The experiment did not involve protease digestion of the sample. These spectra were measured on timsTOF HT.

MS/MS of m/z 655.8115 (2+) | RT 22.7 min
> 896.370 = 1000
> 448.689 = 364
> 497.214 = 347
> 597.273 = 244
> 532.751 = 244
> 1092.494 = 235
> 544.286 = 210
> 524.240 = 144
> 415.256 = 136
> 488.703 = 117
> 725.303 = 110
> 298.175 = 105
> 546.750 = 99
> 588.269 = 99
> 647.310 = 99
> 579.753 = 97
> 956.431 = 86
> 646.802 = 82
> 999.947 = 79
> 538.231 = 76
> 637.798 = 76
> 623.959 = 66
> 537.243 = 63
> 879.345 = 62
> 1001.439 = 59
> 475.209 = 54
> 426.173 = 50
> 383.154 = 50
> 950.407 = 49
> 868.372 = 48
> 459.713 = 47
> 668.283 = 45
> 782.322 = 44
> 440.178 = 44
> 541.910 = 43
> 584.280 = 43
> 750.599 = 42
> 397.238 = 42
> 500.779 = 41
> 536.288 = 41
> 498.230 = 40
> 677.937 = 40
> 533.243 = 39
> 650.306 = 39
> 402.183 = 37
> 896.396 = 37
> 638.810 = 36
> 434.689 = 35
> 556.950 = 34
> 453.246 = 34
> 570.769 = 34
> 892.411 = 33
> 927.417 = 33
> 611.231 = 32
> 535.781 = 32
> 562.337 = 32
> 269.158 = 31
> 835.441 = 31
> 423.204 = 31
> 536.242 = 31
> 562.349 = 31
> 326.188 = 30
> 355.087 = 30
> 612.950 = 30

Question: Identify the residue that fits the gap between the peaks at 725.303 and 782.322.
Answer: The spacing comes out at 57.019. That corresponds to glycine (G), residue mass 57.021.

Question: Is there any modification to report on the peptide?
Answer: No modifications to list.

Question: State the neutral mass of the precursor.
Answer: Multiplying (m/z − 1.00728) by 2 gives a neutral mass of 1309.608 Da.

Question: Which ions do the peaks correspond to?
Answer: y4 = 415.256 | b4 = 423.204 | b5 = 537.243 | b6 = 668.283 | b7 = 725.303 | b8 = 782.322 | b9 = 896.370 | b9++ = 448.689 | b10++ = 497.214 | b11 = 1092.494 | b11++ = 546.750 | b12++ = 597.273 | b8-NH3++ = 383.154 | b9-NH3 = 879.345 | b9-NH3++ = 440.178 | b10-NH3++ = 488.703 | b11-NH3++ = 538.231 | b12-H2O++ = 588.269 | a9 = 868.372 | parent-H2O++ = 646.802 | PVT internal = 298.175

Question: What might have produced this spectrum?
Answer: DGLHNMGGNPVTV
Certainty: high

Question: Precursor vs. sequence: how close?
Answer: Theoretical m/z = 655.8115, thus error = 0.0 ppm.

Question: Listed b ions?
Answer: b4, b5, b6, b7, b8, b9, b10, b11 and b12.